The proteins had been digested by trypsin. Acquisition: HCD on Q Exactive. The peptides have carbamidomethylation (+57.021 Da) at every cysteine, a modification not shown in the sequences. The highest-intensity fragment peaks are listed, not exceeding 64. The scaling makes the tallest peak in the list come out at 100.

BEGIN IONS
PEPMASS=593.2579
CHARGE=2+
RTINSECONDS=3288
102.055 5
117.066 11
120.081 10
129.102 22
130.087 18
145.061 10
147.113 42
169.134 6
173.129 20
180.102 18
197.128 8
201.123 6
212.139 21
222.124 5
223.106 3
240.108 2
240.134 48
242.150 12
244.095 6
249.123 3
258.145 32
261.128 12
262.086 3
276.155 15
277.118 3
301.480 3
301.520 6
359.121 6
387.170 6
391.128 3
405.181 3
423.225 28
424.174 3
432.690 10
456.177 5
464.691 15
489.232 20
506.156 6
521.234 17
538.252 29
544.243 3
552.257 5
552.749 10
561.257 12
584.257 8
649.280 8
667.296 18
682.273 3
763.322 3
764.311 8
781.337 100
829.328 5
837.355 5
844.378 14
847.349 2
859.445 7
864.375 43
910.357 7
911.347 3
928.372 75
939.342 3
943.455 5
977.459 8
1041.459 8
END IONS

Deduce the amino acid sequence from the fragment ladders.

Precursor at m/z 593.2579 and 2+, hence neutral mass 1184.501 Da.

The y ladder begins at 19.018 (water plus a proton) and is read from the C-terminus:
y1 147.113: +128.095 = K
y2 276.155: +129.042 = E
y3 423.225: +147.070 = F
y4 538.252: +115.027 = D
y5 667.296: +129.044 = E
y6 781.337: +114.041 = N
y7 928.372: +147.035 = M(+15.99)
y8 1041.459: +113.087 = L/I
From the last y ion to the intact peptide (MH+): 144.05 = maybe G + S; order not shown

Start at 1.007 (a proton) and follow the b series from the N-terminus:
b2 145.061: +144.054 = maybe G + S; order not shown
b3 258.145: +113.084 = L/I
b4 405.181: +147.036 = M(+15.99)
b 910.357: +505.176 = a gap of unknown composition
How far from the last b ion to MH+ minus water? 257.14 = maybe E + K, or R + T; order not shown

Reading, N- to C-terminus: [144.054 Da]LM(ox)NEDFEK (unresolved stretches are given as masses). Read L as L or I.

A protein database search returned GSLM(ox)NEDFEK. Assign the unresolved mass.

144.054 = GS (calculated 144.053)
Whole peptide: calculated 1184.502 Da, measured 1184.501.

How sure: 0.99
What each peak is: y(1) = 147.113 | y(2) = 276.155 | y(3) = 423.225 | y(4) = 538.252 | y(5) = 667.296 | y(6) = 781.337 | y(7) = 928.372 | y(7)²⁺ = 464.691 | y(8) = 1041.459 | y(8)²⁺ = 521.234 | b(2) = 145.061 | b(3) = 258.145 | b(4) = 405.181 | b(8) = 910.357 | y(1)-H2O = 129.102 | y(1)-NH3 = 130.087 | y(5)-H2O = 649.280 | y(6)-H2O = 763.322 | y(6)-NH3 = 764.311 | y(7)-CH4SO = 864.375 | y(7)-NH3 = 911.347 | y(7)-CH4SO²⁺ = 432.690 | y(7)-NH3²⁺ = 456.177 | y(8)-CH4SO = 977.459 | y(8)-CH4SO²⁺ = 489.232 | b(3)-H2O = 240.134 | b(4)-H2O = 387.170 | a(2) = 117.066 | precursor-CH4SO²⁺ = 561.257 | precursor-H2O²⁺ = 584.257 | int(SL-CO) = 173.129 | int(SL) = 201.123 | int(NE) = 244.095 | int(FE-CO) = 249.123 | int(LM(ox)) = 261.128 | int(M(ox)N) = 262.086 | int(FE) = 277.118 | int(NED) = 359.121 | int(M(ox)NE) = 391.128 | int(M(ox)NED) = 506.156 | immonium E = 102.055 | immonium F = 120.081